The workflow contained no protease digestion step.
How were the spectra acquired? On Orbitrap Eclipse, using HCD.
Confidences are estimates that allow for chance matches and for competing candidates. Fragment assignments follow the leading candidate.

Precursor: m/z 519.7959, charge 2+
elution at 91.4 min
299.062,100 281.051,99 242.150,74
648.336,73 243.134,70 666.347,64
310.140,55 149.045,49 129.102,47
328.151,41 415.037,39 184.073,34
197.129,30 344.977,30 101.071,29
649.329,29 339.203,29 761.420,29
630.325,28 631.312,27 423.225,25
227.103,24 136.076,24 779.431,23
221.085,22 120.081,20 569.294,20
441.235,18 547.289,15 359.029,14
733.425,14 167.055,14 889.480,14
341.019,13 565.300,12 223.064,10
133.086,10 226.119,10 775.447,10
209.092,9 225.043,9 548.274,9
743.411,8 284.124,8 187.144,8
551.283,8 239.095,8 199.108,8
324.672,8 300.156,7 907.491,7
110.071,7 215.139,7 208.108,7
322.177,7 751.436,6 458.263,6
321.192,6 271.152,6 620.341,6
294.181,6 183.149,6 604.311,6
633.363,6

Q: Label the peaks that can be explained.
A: 226.12 (b2 +QP) | 339.20 (b3 +L) | 565.30 (b5 +PE) | 666.35 (b6 +T) | 779.43 (b7 +L) | 907.49 (b8 +Q) | 242.15 (y2-H2O) | 243.13 (y2-NH3) | 208.11 (b2-H2O) | 209.09 (b2-NH3) | 321.19 (b3-H2O) | 322.18 (b3-NH3) | 547.29 (b5-H2O) | 548.27 (b5-NH3) | 648.34 (b6-H2O) | 761.42 (b7-H2O) | 889.48 (b8-H2O) | 101.07 (a1) | 751.44 (a7) | 310.14 (internal-PET-H2O) | 328.15 (internal-PET) | 441.24 (internal-LPET) | 569.29 (internal-PETLQ)

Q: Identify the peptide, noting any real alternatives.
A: QPLPETLQL, 0.99